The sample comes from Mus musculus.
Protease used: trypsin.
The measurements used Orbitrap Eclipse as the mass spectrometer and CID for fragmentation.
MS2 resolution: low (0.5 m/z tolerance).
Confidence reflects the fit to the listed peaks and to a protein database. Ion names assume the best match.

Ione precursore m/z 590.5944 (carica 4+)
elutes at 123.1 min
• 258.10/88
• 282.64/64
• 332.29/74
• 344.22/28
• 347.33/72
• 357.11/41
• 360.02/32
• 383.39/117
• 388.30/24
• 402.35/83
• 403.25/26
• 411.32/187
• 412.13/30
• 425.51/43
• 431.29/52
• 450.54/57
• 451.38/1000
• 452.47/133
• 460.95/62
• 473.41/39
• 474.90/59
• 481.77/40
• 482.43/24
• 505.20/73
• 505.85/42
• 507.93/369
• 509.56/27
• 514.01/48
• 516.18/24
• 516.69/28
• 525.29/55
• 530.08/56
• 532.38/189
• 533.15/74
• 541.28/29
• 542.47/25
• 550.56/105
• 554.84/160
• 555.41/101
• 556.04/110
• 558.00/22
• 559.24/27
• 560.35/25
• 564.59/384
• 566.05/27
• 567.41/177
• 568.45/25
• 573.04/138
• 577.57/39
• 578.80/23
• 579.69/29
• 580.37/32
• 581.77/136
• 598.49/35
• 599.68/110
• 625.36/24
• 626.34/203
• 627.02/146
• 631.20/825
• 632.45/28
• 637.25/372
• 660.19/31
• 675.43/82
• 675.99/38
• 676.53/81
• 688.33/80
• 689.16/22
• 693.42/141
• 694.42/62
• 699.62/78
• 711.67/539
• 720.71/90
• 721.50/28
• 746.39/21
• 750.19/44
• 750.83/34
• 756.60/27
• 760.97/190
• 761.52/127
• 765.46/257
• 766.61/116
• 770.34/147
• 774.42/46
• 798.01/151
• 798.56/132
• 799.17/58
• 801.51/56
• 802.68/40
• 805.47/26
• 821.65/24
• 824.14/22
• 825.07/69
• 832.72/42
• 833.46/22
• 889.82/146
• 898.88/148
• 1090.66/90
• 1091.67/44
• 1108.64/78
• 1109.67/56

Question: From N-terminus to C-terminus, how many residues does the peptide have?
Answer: It contains 15 residues.

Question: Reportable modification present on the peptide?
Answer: Yes. To report: a TMTpro tag on the N-terminus and a TMTpro tag on K15.

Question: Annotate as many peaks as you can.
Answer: 451.38 -> y1, 564.59 -> y2, 693.42 -> y3, 821.65 -> y4, 411.32 -> y4^2, 626.34 -> y8^2, 798.01 -> y11^2, 567.41 -> b2, 765.46 -> b4, 383.39 -> b4^2, 1108.64 -> b7, 554.84 -> b7^2, 720.71 -> b10^2, 770.34 -> b11^2, 898.88 -> b13^2, 1090.66 -> b7-H2O, 711.67 -> b10-H2O^2, 760.97 -> b11-H2O^2, 452.47 -> y1 M+1, 568.45 -> b2 M+1, 694.42 -> y3 M+1, 766.61 -> b4 M+1, 1091.67 -> b7-H2O M+1, 1109.67 -> b7 M+1

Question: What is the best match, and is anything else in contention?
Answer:
1) [TMTpro]-YVPTPFVPYAVQELK[TMTpro]	confident